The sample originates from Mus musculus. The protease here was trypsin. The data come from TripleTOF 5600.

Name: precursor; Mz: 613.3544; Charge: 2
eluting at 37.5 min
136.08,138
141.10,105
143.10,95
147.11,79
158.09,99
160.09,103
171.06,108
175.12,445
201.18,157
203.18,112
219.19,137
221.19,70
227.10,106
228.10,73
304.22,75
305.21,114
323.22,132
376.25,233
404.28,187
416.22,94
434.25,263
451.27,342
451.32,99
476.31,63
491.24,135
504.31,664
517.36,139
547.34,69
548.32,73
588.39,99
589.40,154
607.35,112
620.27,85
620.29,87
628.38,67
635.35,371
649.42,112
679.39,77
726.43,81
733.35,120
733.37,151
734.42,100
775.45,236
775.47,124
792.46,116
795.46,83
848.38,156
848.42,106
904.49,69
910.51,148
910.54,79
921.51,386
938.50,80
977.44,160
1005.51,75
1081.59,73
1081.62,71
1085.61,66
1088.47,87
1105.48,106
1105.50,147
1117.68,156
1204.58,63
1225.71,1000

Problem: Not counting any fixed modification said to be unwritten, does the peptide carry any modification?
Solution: Yes, record an iTRAQ 8-plex tag on the N-terminus.

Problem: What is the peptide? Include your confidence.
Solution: [+304.2054]-ELIDYLR (prob. 99%)

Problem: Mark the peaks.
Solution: 136.08: immonium Y, 158.09: y1-NH3, 175.12: y1, 305.21: tag ion, 434.25: b1, 451.27: y3, 547.34: b2, 679.39: y5, 775.45: b4, 792.46: y6, 910.51: a5, 938.50: b5, 1225.71: precursor

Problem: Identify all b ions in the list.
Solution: b1, b2, b4 and b5.

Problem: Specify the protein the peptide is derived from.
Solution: Serine palmitoyltransferase 2 (Sptlc2, P97363), residues 391 to 397; it is shared, with other genes numbering 1.